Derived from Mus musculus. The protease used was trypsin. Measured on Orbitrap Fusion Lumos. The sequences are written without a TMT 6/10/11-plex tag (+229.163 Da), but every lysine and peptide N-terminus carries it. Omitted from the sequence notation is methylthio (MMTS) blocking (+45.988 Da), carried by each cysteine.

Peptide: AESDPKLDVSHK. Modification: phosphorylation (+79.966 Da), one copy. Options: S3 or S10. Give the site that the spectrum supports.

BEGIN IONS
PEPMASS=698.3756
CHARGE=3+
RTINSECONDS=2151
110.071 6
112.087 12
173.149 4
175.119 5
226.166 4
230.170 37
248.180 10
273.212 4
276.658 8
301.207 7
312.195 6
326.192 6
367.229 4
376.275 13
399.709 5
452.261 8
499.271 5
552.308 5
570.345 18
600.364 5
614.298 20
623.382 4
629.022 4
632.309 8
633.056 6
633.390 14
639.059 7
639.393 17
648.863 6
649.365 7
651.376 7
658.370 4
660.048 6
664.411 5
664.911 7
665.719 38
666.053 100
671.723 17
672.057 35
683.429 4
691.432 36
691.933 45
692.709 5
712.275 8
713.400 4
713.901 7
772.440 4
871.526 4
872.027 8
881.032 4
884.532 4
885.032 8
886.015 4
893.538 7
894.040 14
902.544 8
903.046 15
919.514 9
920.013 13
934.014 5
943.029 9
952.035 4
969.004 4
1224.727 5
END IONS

The ions y8++ at 691.432 and b4 at 712.275 fit S3 and not S10. The modified site is S3, giving AES[Phospho]DPKLDVSHK.

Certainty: 0.90
Peak assignments: y1 (376.275), y3 (600.364), y8++ (691.432), b1 (301.207), b4 (712.275), b3-H3PO4 (499.271), b4-H3PO4 (614.298), b8-H3PO4++ (648.863), a1 (273.212), parent-H3PO4+++ (665.719), parent-NH3+++ (692.709), int(DPK) (570.345), int(DPKL) (683.429), imm H (110.071), cleaved tag (230.170), b8-H3PO4++ isotope (649.365), y8++ isotope (691.933)